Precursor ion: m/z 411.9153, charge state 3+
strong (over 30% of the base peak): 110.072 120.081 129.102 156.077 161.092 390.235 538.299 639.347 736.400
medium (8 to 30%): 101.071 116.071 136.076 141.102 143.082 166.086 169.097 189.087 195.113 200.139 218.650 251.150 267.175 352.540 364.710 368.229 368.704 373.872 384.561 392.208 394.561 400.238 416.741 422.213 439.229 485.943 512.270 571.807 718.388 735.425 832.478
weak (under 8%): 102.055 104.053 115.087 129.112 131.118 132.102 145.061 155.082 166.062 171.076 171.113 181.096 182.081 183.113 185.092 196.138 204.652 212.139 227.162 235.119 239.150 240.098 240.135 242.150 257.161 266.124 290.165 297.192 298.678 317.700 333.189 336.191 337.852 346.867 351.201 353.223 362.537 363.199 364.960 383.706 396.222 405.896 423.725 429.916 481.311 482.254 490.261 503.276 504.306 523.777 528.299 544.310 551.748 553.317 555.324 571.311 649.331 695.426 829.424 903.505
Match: KKLQPTVRTY
ID confidence: 99%
Also possible: none
Modified residues: none; Molecular formula: C56H96N16O15; Theoretical neutral mass: 1232.7241 Da; Precursor mass error: -0.0 ppm; Bonds covered: 7 of 9; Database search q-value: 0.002; Neutral mass: 1232.724 Da; Termini: one end was not made by the enzyme; Residues whose order the peaks leave open: L3-Q4, R8-T9
Annotation: 129.10 = b2(2+), 538.30 = y4, 736.40 = y6, 639.35 = y5, 368.70 = y6(2+), 136.08 = imm Y, 439.23 = y3, 718.39 = y6-H2O, 101.07 = imm Q, 182.08 = y1, 555.32 = int PTVRT, 553.32 = y9(2+), 129.11 = imm R, 423.73 = y7-H2O(2+), 481.31 = b4-NH3

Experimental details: The sample was obtained from Homo sapiens. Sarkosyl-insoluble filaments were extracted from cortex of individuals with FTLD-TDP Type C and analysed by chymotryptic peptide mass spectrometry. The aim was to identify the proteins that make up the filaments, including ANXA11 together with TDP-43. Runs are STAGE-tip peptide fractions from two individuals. Sample conditions: material: prefrontal cortex, sarkosyl-insoluble filament extract; clinical group: FTLD-TDP type C; extract: sarkosyl-insoluble, chymotrypsin digest; fraction: 3. Cleaved with chymotrypsin. How were the spectra acquired? On Q Exactive Plus, using HCD.